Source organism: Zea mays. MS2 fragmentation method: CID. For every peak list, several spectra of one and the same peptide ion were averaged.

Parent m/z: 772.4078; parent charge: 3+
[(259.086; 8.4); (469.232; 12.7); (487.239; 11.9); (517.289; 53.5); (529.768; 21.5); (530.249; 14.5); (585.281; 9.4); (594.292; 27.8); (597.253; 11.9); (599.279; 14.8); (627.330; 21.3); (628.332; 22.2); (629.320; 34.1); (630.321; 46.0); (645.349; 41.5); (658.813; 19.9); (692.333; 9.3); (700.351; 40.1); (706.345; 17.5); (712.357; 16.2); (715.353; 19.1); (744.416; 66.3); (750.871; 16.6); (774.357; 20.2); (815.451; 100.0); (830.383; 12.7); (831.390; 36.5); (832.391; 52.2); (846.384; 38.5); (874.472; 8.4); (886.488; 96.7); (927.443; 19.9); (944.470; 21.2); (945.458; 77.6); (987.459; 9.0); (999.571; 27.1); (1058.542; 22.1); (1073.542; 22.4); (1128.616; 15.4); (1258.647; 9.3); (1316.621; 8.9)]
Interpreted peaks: {"y5": 517.289, "y6 +Q": 645.349, "y7 +V": 744.416, "y8 +A": 815.451, "y9 +A": 886.488, "y10 +I": 999.571, "y11 +E": 1128.616, "y12++ +E": 629.320, "b6": 487.239, "b11": 846.384, "b12 +V": 945.458, "b13 +I": 1058.542, "b15 +EE": 1316.621, "y6-H2O": 627.330, "y6-NH3": 628.332, "b6-H2O": 469.232, "b12-H2O": 927.443, "internal EE": 259.086}
Best candidate: VSASAAGSSGAVIEEIAAVQPTTAK
ID confidence: good, 90%
Modifications: none
Formula: C98H167N27O37
Calculated mass: 2314.2016 Da
Bonds covered: 11 of 24
Order taken from the database: V1-A6, G7-A11, P21-K25